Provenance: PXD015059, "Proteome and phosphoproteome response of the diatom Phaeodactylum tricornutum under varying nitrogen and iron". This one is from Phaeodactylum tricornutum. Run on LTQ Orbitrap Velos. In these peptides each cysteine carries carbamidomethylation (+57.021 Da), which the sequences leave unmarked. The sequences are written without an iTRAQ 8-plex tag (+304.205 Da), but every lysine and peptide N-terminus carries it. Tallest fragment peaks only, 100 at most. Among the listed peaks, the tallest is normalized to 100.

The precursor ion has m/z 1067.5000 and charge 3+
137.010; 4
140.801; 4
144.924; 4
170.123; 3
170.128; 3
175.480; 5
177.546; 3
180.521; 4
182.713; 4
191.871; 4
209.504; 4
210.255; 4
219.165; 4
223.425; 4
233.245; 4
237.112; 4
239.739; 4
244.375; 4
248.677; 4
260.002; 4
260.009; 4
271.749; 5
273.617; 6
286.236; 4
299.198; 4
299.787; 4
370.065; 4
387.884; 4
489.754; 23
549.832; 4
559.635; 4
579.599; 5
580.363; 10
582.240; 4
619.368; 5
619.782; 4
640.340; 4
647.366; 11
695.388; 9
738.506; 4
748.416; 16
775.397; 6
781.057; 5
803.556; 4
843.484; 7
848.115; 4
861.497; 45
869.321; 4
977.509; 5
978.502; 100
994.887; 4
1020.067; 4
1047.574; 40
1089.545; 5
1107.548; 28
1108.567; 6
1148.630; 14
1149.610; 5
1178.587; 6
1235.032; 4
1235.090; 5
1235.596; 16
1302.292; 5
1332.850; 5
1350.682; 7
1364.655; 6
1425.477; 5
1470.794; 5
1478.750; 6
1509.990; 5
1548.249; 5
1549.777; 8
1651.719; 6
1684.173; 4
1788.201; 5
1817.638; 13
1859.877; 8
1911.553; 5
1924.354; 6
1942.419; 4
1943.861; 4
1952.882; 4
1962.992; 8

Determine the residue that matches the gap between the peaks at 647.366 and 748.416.
Observed difference: 101.050. Matching residue: threonine (T). Residue mass: 101.048.

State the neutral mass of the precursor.
The calculation (m/z − 1.00728) × 3 returns 3199.478 Da.

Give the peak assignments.
| m/z | ion |
|---|---|
| 580.363 | y2 +KE |
| 695.388 | y3 +D |
| 978.502 | y6 +PAD |
| 489.754 | y6²⁺ |
| 1107.548 | y7 +E |
| 1178.587 | y8 +A |
| 1235.596 | y9 +G |
| 1364.655 | y10 +E |
| 1651.719 | y13 +DGD |
| 647.366 | b3 +DNL |
| 748.416 | b4 +T |
| 861.497 | b5 +L |
| 1047.574 | b6 +W |
| 1148.630 | b7 +T |
| 1350.682 | b9 +SD |
| 1478.750 | b10 +Q |
| 1549.777 | b11 +A |
| 1089.545 | y7-H2O |
| 843.484 | b5-H2O |
| 619.368 | a3 |
| 1108.567 | y7 iso1 |

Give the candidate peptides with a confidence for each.
DNLTLWTSDQADGDEGAEPADDKE
Estimated confidence: secure, 99%
Not ruled out: none close

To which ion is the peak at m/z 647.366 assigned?
m/z 647.366, ion b3, the first 3 residues (DNL), charge 1+.